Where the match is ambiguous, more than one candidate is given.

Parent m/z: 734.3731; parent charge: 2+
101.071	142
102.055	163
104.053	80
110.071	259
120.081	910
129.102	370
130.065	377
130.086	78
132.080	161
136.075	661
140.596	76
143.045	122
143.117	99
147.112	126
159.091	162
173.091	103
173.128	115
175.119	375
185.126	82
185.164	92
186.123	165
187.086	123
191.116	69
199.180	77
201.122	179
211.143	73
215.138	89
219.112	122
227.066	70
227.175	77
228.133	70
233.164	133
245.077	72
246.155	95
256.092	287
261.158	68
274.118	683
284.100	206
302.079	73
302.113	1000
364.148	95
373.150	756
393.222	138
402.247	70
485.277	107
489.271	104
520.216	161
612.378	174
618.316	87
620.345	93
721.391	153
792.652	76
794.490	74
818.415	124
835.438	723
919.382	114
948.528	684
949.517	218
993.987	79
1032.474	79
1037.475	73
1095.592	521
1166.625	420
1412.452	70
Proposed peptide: DWAFINTNIFAR (very strong, 99%)
Modified residues: none
Chemical formula: C69H98N18O18
Calculated mass: 1466.7306 Da
Backbone bonds with an ion: 9 of 11
Protein's organism: Homo sapiens
Stretches of unproven order: D1-W2, N8-I9
Fragment assignments:
| m/z | ion |
|---|---|
| 120.081 | immonium F |
| 159.091 | immonium W |
| 175.119 | y1+ |
| 191.116 | int(AF-CO) |
| 219.112 | int(AF) |
| 228.133 | int(IN) |
| 233.164 | int(FI-CO) |
| 246.155 | y2+ |
| 261.158 | int(FI) |
| 274.118 | a2+ |
| 284.100 | b2-H2O+ |
| 302.113 | b2+ |
| 373.150 | b3+ |
| 393.222 | y3+ |
| 520.216 | b4+ |
| 620.345 | y5+ |
| 721.391 | y6+ |
| 818.415 | y7-NH3+ |
| 835.438 | y7+ |
| 948.528 | y8+ |
| 1095.592 | y9+ |
| 1166.625 | y10+ |

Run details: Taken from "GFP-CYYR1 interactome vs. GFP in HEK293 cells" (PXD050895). The sample analysed here came from Homo sapiens. Conditions of this sample: strain: HEK293; material: cell lysate; extract: GFP-Trap affinity pull-down. Enzyme used for proteolysis: trypsin. Run on Q Exactive HF-X, fragmented with HCD.